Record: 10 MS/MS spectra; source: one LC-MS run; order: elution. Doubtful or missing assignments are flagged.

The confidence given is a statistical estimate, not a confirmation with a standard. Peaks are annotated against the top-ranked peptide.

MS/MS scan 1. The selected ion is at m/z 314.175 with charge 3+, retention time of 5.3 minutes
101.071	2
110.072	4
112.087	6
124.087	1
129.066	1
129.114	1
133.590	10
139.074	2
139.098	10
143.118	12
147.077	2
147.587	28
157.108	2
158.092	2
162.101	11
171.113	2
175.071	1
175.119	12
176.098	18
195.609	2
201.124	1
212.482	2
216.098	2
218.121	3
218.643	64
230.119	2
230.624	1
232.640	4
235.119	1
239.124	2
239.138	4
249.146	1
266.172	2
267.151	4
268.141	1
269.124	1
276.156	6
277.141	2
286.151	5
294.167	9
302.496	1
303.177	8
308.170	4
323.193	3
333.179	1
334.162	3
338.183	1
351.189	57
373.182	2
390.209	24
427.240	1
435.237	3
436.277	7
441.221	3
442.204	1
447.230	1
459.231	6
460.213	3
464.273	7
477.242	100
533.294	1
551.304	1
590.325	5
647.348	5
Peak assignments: y1 +R = 175.12, y2 +Q = 303.18, y3 +S = 390.21, y3 2+ = 195.61, y4 +S = 477.24, y4 2+ = 239.12, y5 +I = 590.33, y6 +G = 647.35, b2 +RH = 294.17, b2 2+ = 147.59, b3 +G = 351.19, b3 2+ = 176.10, b4 +I = 464.27, b4 2+ = 232.64, b5 +S = 551.30, b5 2+ = 276.16, y1-H2O = 157.11, y1-NH3 = 158.09, y2-NH3 = 286.15, y3-NH3 = 373.18, y4-H2O = 459.23, y4-NH3 = 460.21, y4-H2O 2+ = 230.12, b2-NH3 = 277.14, b2-NH3 2+ = 139.07, b3-H2O = 333.18, b3-NH3 = 334.16, b5-H2O = 533.29, b5-H2O 2+ = 267.15, a1 = 129.11, a2 = 266.17, a3 = 323.19, a4 = 436.28, precursor-H2O 3+ = 308.17, internal GI-CO = 143.12, internal SS-CO = 147.08, internal GI = 171.11, internal SS = 175.07, internal IS = 201.12, internal SQ = 216.10, imm(Q) = 101.07, imm(H) = 110.07, imm(R-NH3) = 112.09
Match: RHGISSQR, 0.99
Calculated monoisotopic mass: 939.4999 Da; Residues the ladder does not order: R1-H2

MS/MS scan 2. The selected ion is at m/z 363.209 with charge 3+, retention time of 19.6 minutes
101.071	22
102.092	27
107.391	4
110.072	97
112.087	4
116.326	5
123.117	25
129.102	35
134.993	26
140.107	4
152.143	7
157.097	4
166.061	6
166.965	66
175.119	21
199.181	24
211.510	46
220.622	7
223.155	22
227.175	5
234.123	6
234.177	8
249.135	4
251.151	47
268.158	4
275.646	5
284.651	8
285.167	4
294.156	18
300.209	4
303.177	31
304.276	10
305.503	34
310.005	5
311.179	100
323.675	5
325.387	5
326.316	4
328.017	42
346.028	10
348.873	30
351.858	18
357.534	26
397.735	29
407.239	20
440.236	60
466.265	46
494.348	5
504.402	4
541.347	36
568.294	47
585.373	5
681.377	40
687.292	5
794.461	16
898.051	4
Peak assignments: y1 +R = 175.12, y2 +Q = 303.18, y3 +H = 440.24, y3 2+ = 220.62, y4 +Q = 568.29, y4 2+ = 284.65, y5 +I = 681.38, y6 +L = 794.46, y6 2+ = 397.74, y7 2+ +H = 466.27, y7 3+ = 311.18, b1 +(carb)-L = 157.10, b2 +H = 294.16, b3 +L = 407.24, y2-H2O = 285.17, a1 = 129.10, precursor-NH3 3+ = 357.53, internal LI-CO = 199.18, internal HL-CO = 223.16, internal LI = 227.18, internal HL = 251.15, imm(Q) = 101.07, imm(H) = 110.07, imm(R-NH3) = 112.09
Match: (carb)-LHLIQHQR, 0.90; else (carb)-IHLIQHQR, 0.05
Calculated monoisotopic mass: 1086.6047 Da; Residues the ladder does not order: none

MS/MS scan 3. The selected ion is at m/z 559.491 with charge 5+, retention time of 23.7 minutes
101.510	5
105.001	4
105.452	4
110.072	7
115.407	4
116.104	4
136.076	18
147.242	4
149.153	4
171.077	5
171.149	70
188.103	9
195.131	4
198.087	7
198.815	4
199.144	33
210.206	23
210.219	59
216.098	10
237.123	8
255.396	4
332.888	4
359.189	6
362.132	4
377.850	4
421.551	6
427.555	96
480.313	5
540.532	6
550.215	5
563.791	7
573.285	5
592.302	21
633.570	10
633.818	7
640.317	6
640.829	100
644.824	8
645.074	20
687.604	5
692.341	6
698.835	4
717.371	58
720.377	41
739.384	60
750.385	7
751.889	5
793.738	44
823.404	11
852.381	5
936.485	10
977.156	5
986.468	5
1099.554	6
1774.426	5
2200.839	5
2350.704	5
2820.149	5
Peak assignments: y6 = 717.37, y6 2+ = 359.19, y10 2+ = 563.79, y11 2+ +G = 592.30, y12 2+ +P = 640.83, y12 3+ = 427.56, y20 3+ = 720.38, y21 3+ +G = 739.38, y22 3+ +Y = 793.74, b2 +VV = 199.14, b10-NH3 = 1099.55, a2 = 171.15, internal NT-CO = 188.10, internal NT-H2O = 198.09, internal NT = 216.10, imm(H) = 110.07, imm(Y) = 136.08
Match: VVNTYGPQTRPEGIPGSGHKPNSMLR picked at isotope +1, 0.55; else VVN(deam)TYGPQTRPEGIPGSGHKPNSMLR, 0.20; else VVNTYGPQ(deam)TRPEGIPGSGHKPNSMLR, 0.15
Taxon: Homo sapiens

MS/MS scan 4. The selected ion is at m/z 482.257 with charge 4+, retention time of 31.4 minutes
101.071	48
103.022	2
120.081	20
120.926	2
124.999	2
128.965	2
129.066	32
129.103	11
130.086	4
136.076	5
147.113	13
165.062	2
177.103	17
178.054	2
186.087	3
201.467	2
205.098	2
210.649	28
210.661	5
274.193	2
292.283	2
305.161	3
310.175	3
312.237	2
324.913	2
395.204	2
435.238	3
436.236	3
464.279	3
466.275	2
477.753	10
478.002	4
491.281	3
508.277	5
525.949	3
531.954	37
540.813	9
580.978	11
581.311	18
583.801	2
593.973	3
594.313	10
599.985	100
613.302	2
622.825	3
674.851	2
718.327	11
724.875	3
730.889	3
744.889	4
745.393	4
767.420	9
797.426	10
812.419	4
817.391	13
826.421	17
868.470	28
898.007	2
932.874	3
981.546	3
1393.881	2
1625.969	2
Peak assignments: y1 +K = 147.11, y2 +Y = 310.18, y6 = 767.42, y7 +T = 868.47, y8 +L = 981.55, y8 2+ = 491.28, y9 2+ +V = 540.81, y13 3+ = 508.28, y14 2+ +A = 797.43, y14 3+ = 531.95, y15 3+ +F = 580.98, y16 3+ +G = 599.99, b2 +GA = 129.07, b3 +G = 186.09, b17 3+ = 593.97, y1-H2O = 129.10, y1-NH3 = 130.09, a2 = 101.07, precursor-H2O 4+ = 477.75, precursor-NH3 4+ = 478.00, internal GF-CO = 177.10, internal GF = 205.10, imm(F) = 120.08, imm(Y) = 136.08, y15 3+ isotope = 581.31
Match: GAGFANRGDVLTGRPFYK, 0.99
Calculated monoisotopic mass: 1924.9908 Da; Taxon: Homo sapiens; Residues the ladder does not order: G1-A2, N6-D9, G13-F16

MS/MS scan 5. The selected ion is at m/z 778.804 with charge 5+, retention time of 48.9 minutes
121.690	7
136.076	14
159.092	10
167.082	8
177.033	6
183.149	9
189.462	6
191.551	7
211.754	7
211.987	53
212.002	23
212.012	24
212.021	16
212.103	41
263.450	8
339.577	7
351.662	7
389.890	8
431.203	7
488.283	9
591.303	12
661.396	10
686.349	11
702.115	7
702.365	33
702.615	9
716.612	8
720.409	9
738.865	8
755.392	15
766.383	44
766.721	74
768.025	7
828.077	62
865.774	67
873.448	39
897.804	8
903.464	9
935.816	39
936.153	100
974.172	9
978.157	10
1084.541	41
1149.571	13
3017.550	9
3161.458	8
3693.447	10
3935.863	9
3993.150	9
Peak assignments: y19 3+ = 766.38, y21 3+ +GQ = 828.08, y22 3+ +L = 865.77, y23 3+ +L = 903.46, y24 3+ +P = 935.82, b8 = 873.45, b10 +PN = 1084.54, imm(Y) = 136.08, y19 3+ isotope = 766.72, y24 3+ isotope = 936.15
Match: FPYPPGTLPNPLLGQPPHEHEMLRHPVFGTPYPR picked at isotope +1, 0.55

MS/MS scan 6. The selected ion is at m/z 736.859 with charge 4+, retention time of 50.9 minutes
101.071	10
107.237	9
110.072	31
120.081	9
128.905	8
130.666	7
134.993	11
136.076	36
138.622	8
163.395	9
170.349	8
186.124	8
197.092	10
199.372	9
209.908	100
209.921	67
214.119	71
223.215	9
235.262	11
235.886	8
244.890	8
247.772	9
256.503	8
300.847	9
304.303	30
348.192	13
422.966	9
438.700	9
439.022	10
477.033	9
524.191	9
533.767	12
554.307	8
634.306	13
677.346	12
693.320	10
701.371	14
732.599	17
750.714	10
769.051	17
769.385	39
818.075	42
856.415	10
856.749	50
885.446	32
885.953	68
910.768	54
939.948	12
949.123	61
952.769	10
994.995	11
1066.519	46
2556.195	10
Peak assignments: y5 = 554.31, y6 +F = 701.37, y9 +PMH = 1066.52, y9 2+ = 533.77, y15 2+ = 885.45, y16 3+ +M = 634.31, y20 3+ = 769.05, y21 3+ +F = 818.08, y22 3+ +D = 856.42, y23 3+ +Y = 910.77, b2 +VN = 214.12, b2-NH3 = 197.09, a2 = 186.12, imm(Q) = 101.07, imm(H) = 110.07, imm(F) = 120.08, imm(Y) = 136.08, y20 3+ isotope = 769.39, y22 3+ isotope = 856.75, y15 2+ isotope = 885.95
Match: VNYDFGPIHMPLEHNLPMHFGPQPR picked at isotope +1, 0.55; else VNYDFGPIHMPLEHN(deam)LPMHFGPQPR, 0.35
Taxon: Homo sapiens

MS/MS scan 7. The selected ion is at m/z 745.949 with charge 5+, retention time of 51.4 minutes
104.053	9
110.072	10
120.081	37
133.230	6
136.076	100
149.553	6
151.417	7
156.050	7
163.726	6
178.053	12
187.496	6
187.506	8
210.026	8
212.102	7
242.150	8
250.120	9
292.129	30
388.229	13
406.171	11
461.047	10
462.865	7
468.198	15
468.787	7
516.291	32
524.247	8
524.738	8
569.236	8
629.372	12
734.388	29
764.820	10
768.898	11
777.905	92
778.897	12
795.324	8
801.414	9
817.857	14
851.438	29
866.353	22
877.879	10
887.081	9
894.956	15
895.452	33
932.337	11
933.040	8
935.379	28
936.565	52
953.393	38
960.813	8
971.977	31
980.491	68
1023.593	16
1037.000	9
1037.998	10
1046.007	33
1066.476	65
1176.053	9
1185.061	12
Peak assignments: y3 +VNR = 388.23, y4 +Q = 516.29, y5 +L = 629.37, y8 +PPL = 936.57, y8 2+ = 468.79, y9 +S = 1023.59, y13 2+ = 734.39, y14 2+ +S = 777.91, y15 2+ +F = 851.44, y16 2+ +S = 894.96, y18 2+ +GN = 980.49, y19 2+ +M = 1046.01, y23 3+ = 887.08, b7 = 795.32, b8 +A = 866.35, b9 +S = 953.39, b10 +I = 1066.48, b14 2+ = 817.86, y14-H2O 2+ = 768.90, y18-NH3 2+ = 971.98, y19-H2O 2+ = 1037.00, y21-NH3 2+ = 1176.05, b9-H2O = 935.38, b9-H2O 2+ = 468.20, b10-H2O 2+ = 524.74, internal LQ = 242.15, internal YQ = 292.13, internal YQN = 406.17, internal YQNY = 569.24, imm(M) = 104.05, imm(H) = 110.07, imm(F) = 120.08, imm(Y) = 136.08, y16 2+ isotope = 895.45
Match: DDRGSYTASIYQNYMGNSFSGYSHSPPLLQVNR picked at isotope +1, 0.90
Calculated monoisotopic mass: 3723.7012 Da; Taxon: Homo sapiens; Residues the ladder does not order: D1-T7, Y11-Y14, G16-N17, G21-H24, P26-L28, V31-R33

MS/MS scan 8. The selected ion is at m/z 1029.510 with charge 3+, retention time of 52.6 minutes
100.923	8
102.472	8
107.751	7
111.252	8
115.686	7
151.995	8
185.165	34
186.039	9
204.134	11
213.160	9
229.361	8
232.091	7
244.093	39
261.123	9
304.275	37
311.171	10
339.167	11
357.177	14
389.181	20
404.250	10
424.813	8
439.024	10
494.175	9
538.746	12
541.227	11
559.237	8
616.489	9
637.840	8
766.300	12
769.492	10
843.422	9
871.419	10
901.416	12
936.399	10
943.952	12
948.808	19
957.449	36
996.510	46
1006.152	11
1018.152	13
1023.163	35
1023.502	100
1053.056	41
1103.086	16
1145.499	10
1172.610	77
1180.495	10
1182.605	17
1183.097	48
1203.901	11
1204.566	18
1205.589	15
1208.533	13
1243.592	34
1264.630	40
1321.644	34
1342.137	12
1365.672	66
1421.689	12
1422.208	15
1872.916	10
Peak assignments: y2 +GK = 204.13, y4 +SL = 404.25, y11 = 1172.61, y18 2+ = 996.51, y19 2+ +L = 1053.06, y21 2+ +C(cam)V = 1182.61, y23 2+ +DY = 1321.64, y25 2+ +LS = 1421.69, b2 +EN = 244.09, b3 +L = 357.18, b5 +SD = 559.24, b16 2+ = 957.45, b3-H2O = 339.17, b5-H2O = 541.23, precursor-H2O 3+ = 1023.16, precursor-NH3 3+ = 1023.50, internal VL-CO = 185.17, internal VL = 213.16, y21 2+ isotope = 1183.10
Match: ENLSDYC(cam)VLGQRPMHLPNMNQLASLGK picked at isotope +1, 0.85
Calculated monoisotopic mass: 3084.4943 Da; Taxon: Homo sapiens; Residues the ladder does not order: E1-N2, C7-V8, G10-L16, P17-A23, S24-L25, G26-K27

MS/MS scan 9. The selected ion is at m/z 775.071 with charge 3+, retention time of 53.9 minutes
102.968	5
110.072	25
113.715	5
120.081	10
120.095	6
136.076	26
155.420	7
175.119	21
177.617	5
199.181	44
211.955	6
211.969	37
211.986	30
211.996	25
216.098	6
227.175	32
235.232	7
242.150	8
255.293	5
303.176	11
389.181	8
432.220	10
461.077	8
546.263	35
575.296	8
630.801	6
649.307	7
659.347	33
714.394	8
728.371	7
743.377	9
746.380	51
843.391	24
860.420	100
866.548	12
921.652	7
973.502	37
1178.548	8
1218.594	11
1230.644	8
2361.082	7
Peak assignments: y1 +R = 175.12, y2 +Q = 303.18, y3 +E = 432.22, y4 +N = 546.26, y5 +L = 659.35, y6 +S = 746.38, y7 +N = 860.42, y8 +L = 973.50, y11 +GSL = 1230.64, b2 +LI = 227.18, y6-H2O = 728.37, y7-NH3 = 843.39, b12-H2O = 1218.59, a2 = 199.18, internal IQ = 242.15, imm(Y) = 136.08
Match: LISATDIQYSGSLLNSLNEQR picked at isotope +1, 0.90
Calculated monoisotopic mass: 2321.1863 Da; Taxon: Homo sapiens; Residues the ladder does not order: S3-S10, G11-L13

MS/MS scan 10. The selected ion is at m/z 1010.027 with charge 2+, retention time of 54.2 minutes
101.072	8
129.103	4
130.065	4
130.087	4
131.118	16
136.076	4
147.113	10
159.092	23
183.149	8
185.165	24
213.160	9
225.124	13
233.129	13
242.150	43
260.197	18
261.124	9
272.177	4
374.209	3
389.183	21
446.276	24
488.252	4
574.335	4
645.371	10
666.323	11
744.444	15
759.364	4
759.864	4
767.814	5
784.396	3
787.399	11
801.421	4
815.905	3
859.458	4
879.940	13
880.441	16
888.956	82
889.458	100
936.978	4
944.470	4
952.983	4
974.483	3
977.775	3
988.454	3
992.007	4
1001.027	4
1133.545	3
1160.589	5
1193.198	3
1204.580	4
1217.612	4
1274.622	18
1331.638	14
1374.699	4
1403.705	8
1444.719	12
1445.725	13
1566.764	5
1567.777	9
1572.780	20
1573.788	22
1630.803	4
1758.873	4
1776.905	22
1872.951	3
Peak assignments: y1 +K = 147.11, y2 +L = 260.20, y3 +W = 446.28, y4 +Q = 574.34, y5 +A = 645.37, y6 +V = 744.44, y7 +D = 859.46, y11 = 1403.71, y12 +Y = 1566.76, y14 +PI = 1776.91, y14 2+ = 888.96, y15 2+ +Q = 952.98, b2 +LQ = 242.15, b6 = 801.42, b10 = 1274.62, b12 +VA = 1444.72, b13 +Q = 1572.78, b14 +W = 1758.87, b14 2+ = 879.94, y1-H2O = 129.10, y1-NH3 = 130.09, y14-NH3 2+ = 880.44, y15-NH3 2+ = 944.47, b2-NH3 = 225.12, b6-NH3 = 784.40, internal PIY = 374.21, imm(Q) = 101.07, imm(Y) = 136.08, imm(W) = 159.09, y14 2+ isotope = 889.46, b12 isotope = 1445.73, y12 isotope = 1567.78, b13 isotope = 1573.79
Match: LQPIYWSRDDVAQWLK picked at isotope +1, 0.90
Calculated monoisotopic mass: 2017.0421 Da; Taxon: Homo sapiens; Residues the ladder does not order: P3-I4, S7-D9

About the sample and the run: The sample originates from Homo sapiens. The enzyme used for digestion was trypsin. How were the ions fragmented? By HCD.